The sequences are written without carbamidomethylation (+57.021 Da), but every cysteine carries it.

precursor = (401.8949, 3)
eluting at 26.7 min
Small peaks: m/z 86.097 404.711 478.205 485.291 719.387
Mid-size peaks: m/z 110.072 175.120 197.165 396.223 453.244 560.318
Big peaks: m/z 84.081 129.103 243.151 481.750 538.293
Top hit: KIGPHADGRPR
ID confidence: very strong
Mods: none
Molecular formula: C51H86N20O14
Bonds covered: 6 of 10
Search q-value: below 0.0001
Taxon: Pseudomonas putida
Precursor neutral mass: 1202.663 Da
Interpreted peaks:
m/z 175.120: y1
m/z 485.291: y4
m/z 243.151: y4^2+
m/z 404.711: y7^2+
m/z 453.244: y8^2+
m/z 481.750: y9^2+
m/z 538.293: y10^2+
m/z 719.387: b7
m/z 396.223: precursor-NH3^3+
m/z 478.205: internal PHADG
m/z 84.081: imm K-NH3
m/z 86.097: imm L/I
m/z 110.072: imm H

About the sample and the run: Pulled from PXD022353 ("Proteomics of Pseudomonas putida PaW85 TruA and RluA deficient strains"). The sample originates from Pseudomonas putida KT2440. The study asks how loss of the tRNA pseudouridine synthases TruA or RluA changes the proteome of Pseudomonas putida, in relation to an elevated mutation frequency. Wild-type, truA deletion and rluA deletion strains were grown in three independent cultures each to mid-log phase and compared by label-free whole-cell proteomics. enzyme=trypsin. Analysis was carried out on LTQ Orbitrap XL.